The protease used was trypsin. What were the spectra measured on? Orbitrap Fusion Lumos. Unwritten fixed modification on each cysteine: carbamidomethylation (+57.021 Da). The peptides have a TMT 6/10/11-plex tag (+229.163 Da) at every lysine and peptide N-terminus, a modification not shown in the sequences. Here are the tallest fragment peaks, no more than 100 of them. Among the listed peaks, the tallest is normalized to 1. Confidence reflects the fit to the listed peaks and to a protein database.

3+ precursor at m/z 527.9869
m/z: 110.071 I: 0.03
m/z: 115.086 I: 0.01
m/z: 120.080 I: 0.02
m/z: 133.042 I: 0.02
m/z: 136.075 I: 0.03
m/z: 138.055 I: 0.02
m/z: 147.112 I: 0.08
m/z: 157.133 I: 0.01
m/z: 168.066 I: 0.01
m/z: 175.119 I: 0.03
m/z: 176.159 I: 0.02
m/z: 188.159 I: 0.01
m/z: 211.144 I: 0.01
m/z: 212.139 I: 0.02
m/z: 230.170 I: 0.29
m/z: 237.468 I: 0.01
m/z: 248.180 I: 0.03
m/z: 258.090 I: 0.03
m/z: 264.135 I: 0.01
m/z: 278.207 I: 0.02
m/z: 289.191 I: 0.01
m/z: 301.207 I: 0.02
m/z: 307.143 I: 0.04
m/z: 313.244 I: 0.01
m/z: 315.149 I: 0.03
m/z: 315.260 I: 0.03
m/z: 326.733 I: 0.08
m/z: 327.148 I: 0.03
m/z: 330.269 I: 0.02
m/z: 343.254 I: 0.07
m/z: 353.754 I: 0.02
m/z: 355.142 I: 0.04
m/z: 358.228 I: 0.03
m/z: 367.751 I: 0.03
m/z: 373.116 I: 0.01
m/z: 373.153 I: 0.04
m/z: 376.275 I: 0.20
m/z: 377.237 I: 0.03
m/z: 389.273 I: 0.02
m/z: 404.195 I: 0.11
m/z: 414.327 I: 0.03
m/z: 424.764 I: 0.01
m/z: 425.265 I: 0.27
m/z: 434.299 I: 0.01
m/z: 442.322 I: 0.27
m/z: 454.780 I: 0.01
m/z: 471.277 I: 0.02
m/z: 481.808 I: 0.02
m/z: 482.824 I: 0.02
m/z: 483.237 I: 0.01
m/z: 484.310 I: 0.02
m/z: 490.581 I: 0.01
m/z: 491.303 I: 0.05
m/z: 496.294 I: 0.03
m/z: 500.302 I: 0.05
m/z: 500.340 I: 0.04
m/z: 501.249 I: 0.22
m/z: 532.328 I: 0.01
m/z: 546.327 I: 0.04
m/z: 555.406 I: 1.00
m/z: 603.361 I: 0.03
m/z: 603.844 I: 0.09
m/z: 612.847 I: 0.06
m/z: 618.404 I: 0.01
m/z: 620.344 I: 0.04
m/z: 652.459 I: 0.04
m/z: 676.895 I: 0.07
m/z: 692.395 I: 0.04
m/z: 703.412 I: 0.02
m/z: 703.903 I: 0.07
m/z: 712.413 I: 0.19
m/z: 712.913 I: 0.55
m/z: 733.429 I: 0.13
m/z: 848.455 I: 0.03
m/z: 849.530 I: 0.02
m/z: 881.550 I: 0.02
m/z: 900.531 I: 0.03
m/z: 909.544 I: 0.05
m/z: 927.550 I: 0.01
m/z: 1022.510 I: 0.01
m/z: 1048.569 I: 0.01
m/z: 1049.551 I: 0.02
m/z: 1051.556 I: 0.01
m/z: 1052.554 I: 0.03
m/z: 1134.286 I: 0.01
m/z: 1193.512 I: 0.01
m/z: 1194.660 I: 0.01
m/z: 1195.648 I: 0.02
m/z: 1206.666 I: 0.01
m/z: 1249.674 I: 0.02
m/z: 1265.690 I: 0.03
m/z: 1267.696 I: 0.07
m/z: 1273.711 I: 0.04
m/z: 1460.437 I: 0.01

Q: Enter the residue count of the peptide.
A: Residue count: 7.

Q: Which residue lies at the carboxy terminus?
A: K, lysine.

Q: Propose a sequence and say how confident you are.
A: FKDLEDK
Reliability: near certain
Not ruled out: -

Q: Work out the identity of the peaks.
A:
m/z 120.080: immonium F
m/z 230.170: tag ion
m/z 367.751: b(2)++
m/z 376.275: y(1)+
m/z 377.237: b(1)+
m/z 425.265: b(3)++
m/z 481.808: b(4)++
m/z 491.303: y(2)+
m/z 546.327: b(5)++
m/z 603.361: y(6)++
m/z 603.844: b(6)++
m/z 620.344: y(3)+
m/z 733.429: y(4)+
m/z 848.455: y(5)+
m/z 849.530: b(3)+
m/z 1206.666: b(6)+

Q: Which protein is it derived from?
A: Ubiquitin carboxyl-terminal hydrolase (USP14, A0ABI7WMJ3), residues 453 to 459.

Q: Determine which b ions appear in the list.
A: b1, b2, b3, b4, b5 and b6.